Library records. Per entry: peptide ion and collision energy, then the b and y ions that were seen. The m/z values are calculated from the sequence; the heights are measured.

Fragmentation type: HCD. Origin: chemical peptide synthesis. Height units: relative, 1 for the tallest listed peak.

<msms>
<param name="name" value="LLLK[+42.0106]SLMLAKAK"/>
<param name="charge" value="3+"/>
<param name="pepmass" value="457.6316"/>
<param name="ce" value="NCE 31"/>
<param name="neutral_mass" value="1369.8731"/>
<msms>
<ion Mz="147.113" height="0.13" annotation="y1"/>
<ion Mz="218.150" height="0.27" annotation="y2"/>
<ion Mz="227.175" height="0.49" annotation="b2"/>
<ion Mz="265.687" height="0.07" annotation="y5++"/>
<ion Mz="331.207" height="0.09" annotation="y6++"/>
<ion Mz="340.259" height="0.03" annotation="b3"/>
<ion Mz="346.245" height="0.25" annotation="y3"/>
<ion Mz="387.749" height="0.02" annotation="y7++"/>
<ion Mz="417.282" height="0.67" annotation="y4"/>
<ion Mz="431.265" height="0.03" annotation="y8++"/>
<ion Mz="510.365" height="0.06" annotation="b4"/>
<ion Mz="516.318" height="0.54" annotation="y9++"/>
<ion Mz="530.366" height="0.78" annotation="y5"/>
<ion Mz="572.860" height="0.40" annotation="y10++"/>
<ion Mz="597.397" height="0.12" annotation="b5"/>
<ion Mz="629.402" height="0.21" annotation="y11++"/>
<ion Mz="661.407" height="0.60" annotation="y6"/>
<ion Mz="710.481" height="0.07" annotation="b6"/>
<ion Mz="774.491" height="0.22" annotation="y7"/>
<ion Mz="861.523" height="1.00" annotation="y8"/>
<ion Mz="1031.628" height="0.26" annotation="y9"/>
</msms>
</msms>

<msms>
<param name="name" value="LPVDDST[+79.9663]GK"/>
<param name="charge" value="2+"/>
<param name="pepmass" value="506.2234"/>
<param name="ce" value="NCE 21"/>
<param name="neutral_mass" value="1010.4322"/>
<msms>
<ion Mz="147.113" height="0.01" annotation="y1"/>
<ion Mz="204.134" height="0.04" annotation="y2"/>
<ion Mz="211.144" height="0.13" annotation="b2"/>
<ion Mz="310.213" height="0.04" annotation="b3"/>
<ion Mz="401.155" height="0.02" annotation="y7++"/>
<ion Mz="425.239" height="0.02" annotation="b4"/>
<ion Mz="449.681" height="1.00" annotation="y8++"/>
<ion Mz="472.180" height="0.02" annotation="y4"/>
<ion Mz="540.266" height="0.03" annotation="b5"/>
<ion Mz="587.207" height="0.02" annotation="y5"/>
<ion Mz="702.234" height="0.12" annotation="y6"/>
<ion Mz="801.303" height="0.23" annotation="y7"/>
<ion Mz="808.312" height="0.01" annotation="b7"/>
<ion Mz="898.355" height="0.16" annotation="y8"/>
</msms>
</msms>

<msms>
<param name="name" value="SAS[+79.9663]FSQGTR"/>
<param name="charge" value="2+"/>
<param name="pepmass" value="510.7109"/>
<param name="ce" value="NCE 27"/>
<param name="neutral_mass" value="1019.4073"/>
<msms>
<ion Mz="159.076" height="0.39" annotation="b2"/>
<ion Mz="175.119" height="0.07" annotation="y1"/>
<ion Mz="274.643" height="0.01" annotation="y5++"/>
<ion Mz="276.167" height="0.04" annotation="y2"/>
<ion Mz="326.075" height="0.11" annotation="b3"/>
<ion Mz="333.188" height="0.36" annotation="y3"/>
<ion Mz="348.177" height="0.05" annotation="y6++"/>
<ion Mz="461.247" height="0.39" annotation="y4"/>
<ion Mz="467.195" height="0.02" annotation="y8++"/>
<ion Mz="548.279" height="1.00" annotation="y5"/>
<ion Mz="560.175" height="0.01" annotation="b5"/>
<ion Mz="695.347" height="0.46" annotation="y6"/>
<ion Mz="862.345" height="0.54" annotation="y7"/>
<ion Mz="933.383" height="0.01" annotation="y8"/>
</msms>
</msms>

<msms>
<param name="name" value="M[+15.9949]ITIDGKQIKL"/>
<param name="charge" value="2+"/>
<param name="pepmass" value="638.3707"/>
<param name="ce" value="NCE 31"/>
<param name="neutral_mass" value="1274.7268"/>
<msms>
<ion Mz="132.102" height="0.08" annotation="y1"/>
<ion Mz="260.197" height="0.46" annotation="y2"/>
<ion Mz="261.127" height="0.76" annotation="b2"/>
<ion Mz="362.174" height="0.37" annotation="b3"/>
<ion Mz="373.281" height="0.08" annotation="y3"/>
<ion Mz="452.234" height="0.02" annotation="b8++"/>
<ion Mz="457.787" height="0.02" annotation="y8++"/>
<ion Mz="475.258" height="0.04" annotation="b4"/>
<ion Mz="501.340" height="0.08" annotation="y4"/>
<ion Mz="508.311" height="0.20" annotation="y9++"/>
<ion Mz="564.853" height="0.03" annotation="y10++"/>
<ion Mz="572.823" height="0.11" annotation="b10++"/>
<ion Mz="590.285" height="0.07" annotation="b5"/>
<ion Mz="686.456" height="0.24" annotation="y6"/>
<ion Mz="775.402" height="0.05" annotation="b7"/>
<ion Mz="801.483" height="0.50" annotation="y7"/>
<ion Mz="903.460" height="0.12" annotation="b8"/>
<ion Mz="914.567" height="0.37" annotation="y8"/>
<ion Mz="1015.615" height="1.00" annotation="y9"/>
<ion Mz="1128.699" height="0.06" annotation="y10"/>
</msms>
</msms>

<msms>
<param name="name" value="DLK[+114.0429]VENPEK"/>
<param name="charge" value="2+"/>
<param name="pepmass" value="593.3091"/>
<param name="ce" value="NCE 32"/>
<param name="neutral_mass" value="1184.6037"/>
<msms>
<ion Mz="147.113" height="0.16" annotation="y1"/>
<ion Mz="229.118" height="0.10" annotation="b2"/>
<ion Mz="276.155" height="0.06" annotation="y2"/>
<ion Mz="373.208" height="0.59" annotation="y3"/>
<ion Mz="471.256" height="0.57" annotation="b3"/>
<ion Mz="479.254" height="0.41" annotation="y7++"/>
<ion Mz="487.251" height="0.30" annotation="y4"/>
<ion Mz="535.796" height="0.09" annotation="y8++"/>
<ion Mz="570.325" height="0.08" annotation="b4"/>
<ion Mz="616.294" height="0.47" annotation="y5"/>
<ion Mz="699.367" height="0.05" annotation="b5"/>
<ion Mz="715.362" height="1.00" annotation="y6"/>
<ion Mz="813.410" height="0.03" annotation="b6"/>
<ion Mz="957.500" height="0.32" annotation="y7"/>
</msms>
</msms>

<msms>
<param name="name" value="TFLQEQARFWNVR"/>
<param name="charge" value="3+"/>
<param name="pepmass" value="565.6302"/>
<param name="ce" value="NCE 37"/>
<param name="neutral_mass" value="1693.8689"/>
<msms>
<ion Mz="175.119" height="0.24" annotation="y1"/>
<ion Mz="249.123" height="0.19" annotation="b2"/>
<ion Mz="274.187" height="0.03" annotation="y2"/>
<ion Mz="388.230" height="0.04" annotation="y3"/>
<ion Mz="439.243" height="0.03" annotation="y6++"/>
<ion Mz="474.762" height="0.03" annotation="y7++"/>
<ion Mz="538.791" height="0.11" annotation="y8++"/>
<ion Mz="574.310" height="0.05" annotation="y4"/>
<ion Mz="603.312" height="0.20" annotation="y9++"/>
<ion Mz="667.342" height="0.48" annotation="y10++"/>
<ion Mz="721.378" height="0.09" annotation="y5"/>
<ion Mz="723.884" height="1.00" annotation="y11++"/>
<ion Mz="797.418" height="0.12" annotation="y12++"/>
</msms>
</msms>

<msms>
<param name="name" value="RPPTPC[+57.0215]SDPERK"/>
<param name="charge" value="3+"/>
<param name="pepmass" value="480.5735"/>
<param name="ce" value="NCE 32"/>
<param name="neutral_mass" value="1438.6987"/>
<msms>
<ion Mz="147.113" height="0.01" annotation="y1"/>
<ion Mz="152.111" height="0.03" annotation="y2++"/>
<ion Mz="176.111" height="0.02" annotation="b3++"/>
<ion Mz="226.634" height="0.03" annotation="b4++"/>
<ion Mz="254.161" height="0.19" annotation="b2"/>
<ion Mz="265.158" height="0.62" annotation="y4++"/>
<ion Mz="275.161" height="0.04" annotation="b5++"/>
<ion Mz="303.214" height="0.07" annotation="y2"/>
<ion Mz="322.672" height="0.03" annotation="y5++"/>
<ion Mz="351.214" height="0.01" annotation="b3"/>
<ion Mz="355.176" height="0.05" annotation="b6++"/>
<ion Mz="366.188" height="0.03" annotation="y6++"/>
<ion Mz="398.692" height="0.02" annotation="b7++"/>
<ion Mz="432.257" height="0.07" annotation="y3"/>
<ion Mz="446.203" height="0.02" annotation="y7++"/>
<ion Mz="452.262" height="0.97" annotation="b4"/>
<ion Mz="456.206" height="0.02" annotation="b8++"/>
<ion Mz="494.729" height="0.24" annotation="y8++"/>
<ion Mz="529.309" height="1.00" annotation="y4"/>
<ion Mz="642.306" height="0.04" annotation="y11++"/>
<ion Mz="644.336" height="0.12" annotation="y5"/>
<ion Mz="647.304" height="0.02" annotation="b11++"/>
<ion Mz="709.345" height="0.07" annotation="b6"/>
<ion Mz="731.368" height="0.30" annotation="y6"/>
<ion Mz="796.377" height="0.03" annotation="b7"/>
<ion Mz="891.399" height="0.13" annotation="y7"/>
<ion Mz="911.404" height="0.23" annotation="b8"/>
<ion Mz="988.452" height="0.10" annotation="y8"/>
</msms>
</msms>

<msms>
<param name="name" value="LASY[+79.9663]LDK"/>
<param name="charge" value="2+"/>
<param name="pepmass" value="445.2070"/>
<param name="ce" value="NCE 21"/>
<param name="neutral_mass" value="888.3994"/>
<msms>
<ion Mz="147.113" height="0.03" annotation="y1"/>
<ion Mz="185.128" height="0.34" annotation="b2"/>
<ion Mz="262.140" height="0.02" annotation="y2"/>
<ion Mz="272.160" height="0.02" annotation="b3"/>
<ion Mz="353.146" height="0.03" annotation="y5++"/>
<ion Mz="375.224" height="0.02" annotation="y3"/>
<ion Mz="388.665" height="0.03" annotation="y6++"/>
<ion Mz="618.253" height="0.04" annotation="y4"/>
<ion Mz="705.286" height="1.00" annotation="y5"/>
<ion Mz="743.301" height="0.03" annotation="b6"/>
<ion Mz="776.323" height="0.51" annotation="y6"/>
</msms>
</msms>

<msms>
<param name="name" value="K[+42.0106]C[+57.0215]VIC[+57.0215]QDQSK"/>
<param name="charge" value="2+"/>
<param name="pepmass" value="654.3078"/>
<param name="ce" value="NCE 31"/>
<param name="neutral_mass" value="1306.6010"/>
<msms>
<ion Mz="147.113" height="0.28" annotation="y1"/>
<ion Mz="234.145" height="0.29" annotation="y2"/>
<ion Mz="303.148" height="0.10" annotation="y5++"/>
<ion Mz="331.143" height="1.00" annotation="b2"/>
<ion Mz="362.203" height="0.21" annotation="y3"/>
<ion Mz="430.212" height="0.79" annotation="b3"/>
<ion Mz="477.230" height="0.40" annotation="y4"/>
<ion Mz="543.296" height="0.09" annotation="b4"/>
<ion Mz="605.289" height="0.26" annotation="y5"/>
<ion Mz="765.320" height="0.53" annotation="y6"/>
<ion Mz="878.404" height="0.52" annotation="y7"/>
<ion Mz="977.472" height="0.41" annotation="y8"/>
</msms>
</msms>